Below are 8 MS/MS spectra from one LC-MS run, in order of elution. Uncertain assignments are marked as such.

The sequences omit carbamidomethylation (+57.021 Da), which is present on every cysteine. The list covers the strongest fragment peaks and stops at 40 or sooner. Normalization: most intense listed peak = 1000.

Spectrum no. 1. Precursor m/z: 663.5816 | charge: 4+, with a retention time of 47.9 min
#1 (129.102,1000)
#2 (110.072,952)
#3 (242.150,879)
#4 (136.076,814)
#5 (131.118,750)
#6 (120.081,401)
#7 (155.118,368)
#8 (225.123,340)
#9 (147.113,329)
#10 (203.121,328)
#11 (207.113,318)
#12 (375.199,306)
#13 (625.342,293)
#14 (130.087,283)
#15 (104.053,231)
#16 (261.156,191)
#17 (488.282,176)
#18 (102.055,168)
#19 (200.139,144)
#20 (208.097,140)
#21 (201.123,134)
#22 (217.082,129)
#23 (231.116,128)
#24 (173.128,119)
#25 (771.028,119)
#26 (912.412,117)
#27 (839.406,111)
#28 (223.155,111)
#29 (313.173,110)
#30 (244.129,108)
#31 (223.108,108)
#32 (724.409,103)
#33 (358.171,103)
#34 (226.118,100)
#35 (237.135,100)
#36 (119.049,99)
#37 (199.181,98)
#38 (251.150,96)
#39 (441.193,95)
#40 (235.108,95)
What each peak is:
  147.113 y1+
  261.156 y2+
  375.199 y3+
  488.282 y4+
  625.342 y5+
  313.173 y5++
  724.409 y6+
  242.150 b2+
  129.102 y1-H2O+
  130.087 y1-NH3+
  244.129 y2-NH3+
  358.171 y3-NH3+
  225.123 b2-NH3+
  203.121 int. VM-CO
  217.082 int. SE
  223.155 int. HI-CO
  231.116 int. VM
  237.135 int. VH
  251.150 int. HI
  102.055 imm(E)
  104.053 imm(M)
  110.072 imm(H)
  120.081 imm(F)
  136.076 imm(Y)
Potential peptides:
- LQVMANSRNYKSEEEFVHINNK at M+1	probable
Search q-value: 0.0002
Protein's organism: Mus musculus
Residues whose order the peaks leave open: L1-Q2, V3-F16

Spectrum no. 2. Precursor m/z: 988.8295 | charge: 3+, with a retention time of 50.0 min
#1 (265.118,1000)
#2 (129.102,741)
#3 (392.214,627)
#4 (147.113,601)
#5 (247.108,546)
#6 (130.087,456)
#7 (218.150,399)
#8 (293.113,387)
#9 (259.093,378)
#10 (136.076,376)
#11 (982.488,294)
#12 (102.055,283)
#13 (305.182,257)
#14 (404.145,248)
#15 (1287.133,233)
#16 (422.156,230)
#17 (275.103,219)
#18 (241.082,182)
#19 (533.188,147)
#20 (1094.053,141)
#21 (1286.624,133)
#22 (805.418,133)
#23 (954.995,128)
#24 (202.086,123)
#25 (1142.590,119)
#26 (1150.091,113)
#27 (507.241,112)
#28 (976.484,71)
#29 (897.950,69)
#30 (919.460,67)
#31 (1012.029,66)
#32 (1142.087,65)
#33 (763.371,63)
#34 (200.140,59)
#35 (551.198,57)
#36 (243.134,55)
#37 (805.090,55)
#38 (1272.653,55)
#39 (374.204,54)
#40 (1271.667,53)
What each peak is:
  147.113 y1+
  218.150 y2+
  305.182 y3+
  392.214 y4+
  507.241 y5+
  1150.091 y21++
  293.113 b2+
  422.156 b3+
  551.198 b4+
  129.102 y1-H2O+
  130.087 y1-NH3+
  200.140 y2-H2O+
  374.204 y4-H2O+
  275.103 b2-H2O+
  404.145 b3-H2O+
  533.188 b4-H2O+
  102.055 a1+
  265.118 a2+
  982.488 parent-NH3+++
  241.082 int. EE-H2O
  243.134 int. EL
  259.093 int. EE
  136.076 imm(Y)
Potential peptides:
- EYEELLASVRANNRQQQQGLQDSSAK at M+2	unlikely
- EYEELLASVRANN[Deamidated]RQQQQGLQDSSAK at M+1	unlikely
- EYEELLASVRAN[Deamidated]NRQQQQGLQDSSAK at M+1	unlikely
- EYEELLASVRANNRQQQQ[Deamidated]GLQDSSAK at M+1	unlikely
A deamidated peptide is hard to tell from a heavier isotope of the unmodified one.

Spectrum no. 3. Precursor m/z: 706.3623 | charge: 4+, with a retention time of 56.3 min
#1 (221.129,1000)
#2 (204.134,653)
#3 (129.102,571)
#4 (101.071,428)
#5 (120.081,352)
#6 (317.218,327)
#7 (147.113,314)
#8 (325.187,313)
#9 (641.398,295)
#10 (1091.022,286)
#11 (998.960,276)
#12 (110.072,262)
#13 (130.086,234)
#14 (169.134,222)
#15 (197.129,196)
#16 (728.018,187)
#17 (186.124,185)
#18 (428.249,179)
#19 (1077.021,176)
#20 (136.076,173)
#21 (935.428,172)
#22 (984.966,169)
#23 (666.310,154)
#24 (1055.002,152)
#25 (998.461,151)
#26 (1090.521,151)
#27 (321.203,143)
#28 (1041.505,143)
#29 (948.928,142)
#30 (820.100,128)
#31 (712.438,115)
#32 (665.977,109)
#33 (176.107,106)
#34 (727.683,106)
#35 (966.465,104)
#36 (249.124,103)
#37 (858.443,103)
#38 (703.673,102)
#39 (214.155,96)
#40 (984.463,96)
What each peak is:
  147.113 y1+
  204.134 y2+
  317.218 y3+
  641.398 y6+
  321.203 y6++
  712.438 y7+
  249.124 b2+
  948.928 b15++
  998.461 b16++
  665.977 b16+++
  1055.002 b17++
  703.673 b17+++
  1090.521 b18++
  129.102 y1-H2O+
  130.086 y1-NH3+
  186.124 y2-H2O+
  428.249 y4-NH3+
  221.129 a2+
  169.134 int. PV-CO
  197.129 int. PV
  325.187 int. PVQ
  101.071 imm(Q)
  110.072 imm(H)
  120.081 imm(F)
  136.076 imm(Y)
  666.310 b16+++ isotope
  998.960 b16++ isotope
  1091.022 b18++ isotope
Potential peptides:
- TFDHYCEYRRTPNGVVLAPVQLGK at M+2	probable
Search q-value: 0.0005
Protein's organism: Mus musculus
Residues whose order the peaks leave open: T1-F2, D3-V15, P19-Q21

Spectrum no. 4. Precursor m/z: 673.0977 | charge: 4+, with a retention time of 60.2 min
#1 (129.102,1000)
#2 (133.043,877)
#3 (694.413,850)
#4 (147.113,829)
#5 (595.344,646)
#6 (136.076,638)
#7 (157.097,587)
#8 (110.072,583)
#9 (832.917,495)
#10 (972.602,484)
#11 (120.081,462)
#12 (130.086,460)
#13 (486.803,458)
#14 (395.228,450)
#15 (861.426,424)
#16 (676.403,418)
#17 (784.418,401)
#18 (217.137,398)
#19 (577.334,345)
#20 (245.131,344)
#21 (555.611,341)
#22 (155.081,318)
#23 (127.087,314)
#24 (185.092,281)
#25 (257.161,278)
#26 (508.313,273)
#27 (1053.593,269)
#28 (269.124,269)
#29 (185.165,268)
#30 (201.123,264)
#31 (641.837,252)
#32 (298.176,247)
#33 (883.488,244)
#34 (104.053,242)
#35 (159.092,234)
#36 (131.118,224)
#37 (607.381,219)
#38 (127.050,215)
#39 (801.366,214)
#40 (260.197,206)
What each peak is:
  147.113 y1+
  260.197 y2+
  784.418 y6+
  883.488 y7+
  1053.593 y9+
  641.837 y12++
  832.917 y16++
  555.611 y16+++
  861.426 y17++
  185.092 b2+
  595.344 b6+
  694.413 b7+
  129.102 y1-H2O+
  130.086 y1-NH3+
  577.334 b6-H2O+
  676.403 b7-H2O+
  157.097 a2+
  127.087 int. GP-CO
  155.081 int. GP
  201.123 int. TV
  269.124 int. PGN
  298.176 int. PTV
  395.228 int. PPTV
  508.313 int. PPTVL
  607.381 int. PPTVLV
  110.072 imm(H)
  133.043 imm(C(cam))
Potential peptides:
- SPPTVLVICGPGNNGGDGLVCARHLK at M+1	probable
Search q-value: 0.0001
Protein's organism: Mus musculus
Residues whose order the peaks leave open: S1-P2, P3-L6, I8-C9, P11-N14, G15-D17, G18-L19, C21-H24

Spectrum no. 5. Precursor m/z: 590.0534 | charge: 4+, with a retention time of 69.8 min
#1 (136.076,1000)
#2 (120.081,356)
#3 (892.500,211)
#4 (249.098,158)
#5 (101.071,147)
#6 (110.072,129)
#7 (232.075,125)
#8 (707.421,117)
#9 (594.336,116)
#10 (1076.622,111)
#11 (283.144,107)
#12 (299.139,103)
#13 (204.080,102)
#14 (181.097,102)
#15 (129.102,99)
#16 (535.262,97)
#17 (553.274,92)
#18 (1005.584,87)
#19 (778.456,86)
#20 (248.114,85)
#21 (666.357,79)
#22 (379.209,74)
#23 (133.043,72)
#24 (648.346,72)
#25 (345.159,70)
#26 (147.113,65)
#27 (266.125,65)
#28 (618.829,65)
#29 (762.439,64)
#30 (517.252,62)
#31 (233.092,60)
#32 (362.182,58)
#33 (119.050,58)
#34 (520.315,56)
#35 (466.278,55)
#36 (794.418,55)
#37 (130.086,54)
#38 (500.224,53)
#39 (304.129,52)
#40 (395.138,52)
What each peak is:
  147.113 y1+
  466.278 y3+
  594.336 y4+
  707.421 y5+
  778.456 y6+
  892.500 y7+
  1005.584 y8+
  1076.622 y9+
  618.829 y10++
  266.125 b2+
  379.209 b3+
  553.274 b5+
  666.357 b6+
  794.418 b7+
  129.102 y1-H2O+
  130.086 y1-NH3+
  248.114 b2-H2O+
  249.098 b2-NH3+
  362.182 b3-NH3+
  535.262 b5-H2O+
  648.346 b6-H2O+
  101.071 a1+
  204.080 int. CA-CO
  232.075 int. CA
  345.159 int. CAL
  395.138 int. YCA
  110.072 imm(H)
  133.043 imm(C(cam))
  136.076 imm(Y)
Potential peptides:
- QHLSSLQYYCALNALQYRK at M+1	confident
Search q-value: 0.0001
Protein's organism: Mus musculus
Residues whose order the peaks leave open: Q1-H2, Y17-R18

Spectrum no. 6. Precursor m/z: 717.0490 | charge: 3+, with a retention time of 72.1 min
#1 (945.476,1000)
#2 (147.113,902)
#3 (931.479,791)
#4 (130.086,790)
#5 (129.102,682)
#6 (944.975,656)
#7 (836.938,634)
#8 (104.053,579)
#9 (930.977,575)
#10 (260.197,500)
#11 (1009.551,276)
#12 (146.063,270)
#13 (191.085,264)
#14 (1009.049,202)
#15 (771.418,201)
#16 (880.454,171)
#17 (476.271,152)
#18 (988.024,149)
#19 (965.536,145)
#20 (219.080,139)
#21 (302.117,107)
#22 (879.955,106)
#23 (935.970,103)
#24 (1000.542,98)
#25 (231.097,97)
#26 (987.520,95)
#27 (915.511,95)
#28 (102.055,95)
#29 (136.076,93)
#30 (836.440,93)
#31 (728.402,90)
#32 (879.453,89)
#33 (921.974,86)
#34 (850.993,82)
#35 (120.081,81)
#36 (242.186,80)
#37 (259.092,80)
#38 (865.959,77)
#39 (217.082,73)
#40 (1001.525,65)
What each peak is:
  147.113 y1+
  260.197 y2+
  476.271 y4+
  965.536 y16++
  1009.049 y17++
  219.080 b2+
  836.938 b14++
  880.454 b15++
  944.975 b16++
  1001.525 b17++
  129.102 y1-H2O+
  130.086 y1-NH3+
  242.186 y2-H2O+
  1000.542 y17-NH3++
  302.117 b3-H2O+
  935.970 b16-H2O++
  191.085 a2+
  217.082 int. SE
  231.097 int. TE
  259.092 int. EE
  102.055 imm(E)
  104.053 imm(M)
  945.476 b16++ isotope
  1009.551 y17++ isotope
Potential peptides:
- MSTEEIVQRTRLLDSEIK at M+1	probable
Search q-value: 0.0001
Protein's organism: Mus musculus
Residues whose order the peaks leave open: T3-D14

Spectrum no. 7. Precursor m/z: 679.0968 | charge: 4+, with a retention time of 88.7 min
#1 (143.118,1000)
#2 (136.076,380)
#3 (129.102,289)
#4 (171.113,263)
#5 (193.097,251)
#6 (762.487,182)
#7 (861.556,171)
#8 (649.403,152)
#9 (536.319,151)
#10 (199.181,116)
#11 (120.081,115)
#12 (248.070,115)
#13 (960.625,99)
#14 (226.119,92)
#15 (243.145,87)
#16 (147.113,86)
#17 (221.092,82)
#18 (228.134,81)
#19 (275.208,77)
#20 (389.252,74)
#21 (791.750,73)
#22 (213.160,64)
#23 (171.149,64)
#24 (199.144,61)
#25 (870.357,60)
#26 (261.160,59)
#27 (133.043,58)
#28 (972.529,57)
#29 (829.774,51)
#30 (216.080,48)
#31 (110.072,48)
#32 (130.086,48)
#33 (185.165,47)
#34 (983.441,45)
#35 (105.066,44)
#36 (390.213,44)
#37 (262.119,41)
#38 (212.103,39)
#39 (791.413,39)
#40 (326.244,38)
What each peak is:
  147.113 y1+
  275.208 y2+
  389.252 y3+
  536.319 y4+
  649.403 y5+
  762.487 y6+
  861.556 y7+
  960.625 y8+
  171.113 b2+
  228.134 b3+
  129.102 y1-H2O+
  130.086 y1-NH3+
  143.118 a2+
  171.149 int. VV-CO
  185.165 int. LV-CO
  193.097 int. GY-CO
  199.144 int. VV
  212.103 int. PN
  213.160 int. LV
  221.092 int. GY
  243.145 int. NK
  248.070 int. SC
  261.160 int. IF
  262.119 int. FN
  326.244 int. VLI
  390.213 int. FNK
  120.081 imm(F)
  133.043 imm(C(cam))
  136.076 imm(Y)
Potential peptides:
- AVGYSCMPNNKDEDGLVVLIFNKK at M+2	probable
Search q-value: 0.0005
Protein's organism: Mus musculus
Residues whose order the peaks leave open: A1-V2, Y4-L16

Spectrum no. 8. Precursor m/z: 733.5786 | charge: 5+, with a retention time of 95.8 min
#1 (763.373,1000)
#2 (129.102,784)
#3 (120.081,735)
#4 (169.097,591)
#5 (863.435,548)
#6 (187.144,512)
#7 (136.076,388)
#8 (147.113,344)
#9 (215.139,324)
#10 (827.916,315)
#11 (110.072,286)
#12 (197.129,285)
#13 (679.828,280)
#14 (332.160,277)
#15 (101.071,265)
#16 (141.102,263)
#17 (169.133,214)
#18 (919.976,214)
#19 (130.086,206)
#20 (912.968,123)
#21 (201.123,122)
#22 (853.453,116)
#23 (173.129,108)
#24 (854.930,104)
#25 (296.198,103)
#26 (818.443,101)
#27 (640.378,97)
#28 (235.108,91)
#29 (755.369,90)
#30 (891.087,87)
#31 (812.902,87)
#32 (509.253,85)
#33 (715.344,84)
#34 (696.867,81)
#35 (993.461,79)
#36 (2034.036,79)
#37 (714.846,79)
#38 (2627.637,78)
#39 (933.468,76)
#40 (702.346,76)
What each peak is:
  147.113 y1+
  818.443 y7+
  933.468 y8+
  714.846 y12++
  763.373 y13++
  509.253 y13+++
  812.902 y14++
  919.976 y16++
  702.346 b6+
  827.916 b15++
  863.435 b16++
  912.968 b17++
  129.102 y1-H2O+
  130.086 y1-NH3+
  755.369 b7-H2O+
  854.930 b16-NH3++
  141.102 int. PA-CO
  169.097 int. PA
  169.133 int. PV-CO
  173.129 int. VT-CO
  187.144 int. IT-CO
  197.129 int. PV
  201.123 int. VT
  215.139 int. IT
  235.108 int. AY
  332.160 int. PAY
  101.071 imm(Q)
  110.072 imm(H)
  120.081 imm(F)
  136.076 imm(Y)
  715.344 y12++ isotope
Potential peptides:
- MKEIAEAYLGHPVTNAVITVPAYFNDSQRQATK at M+1	probable
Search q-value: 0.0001
Residues whose order the peaks leave open: M1-E6, A7-N15, I18-T19, A22-N25, S27-T32

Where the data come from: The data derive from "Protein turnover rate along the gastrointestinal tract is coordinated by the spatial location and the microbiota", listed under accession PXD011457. Sampled organism(s): Mus musculus. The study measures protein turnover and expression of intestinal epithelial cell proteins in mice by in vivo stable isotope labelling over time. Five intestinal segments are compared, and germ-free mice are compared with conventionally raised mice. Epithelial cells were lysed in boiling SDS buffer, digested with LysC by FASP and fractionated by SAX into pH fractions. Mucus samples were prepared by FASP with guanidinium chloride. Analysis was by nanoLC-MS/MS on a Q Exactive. Experimental condition: fraction: SAX fraction pH 3. The fragmentation method was HCD.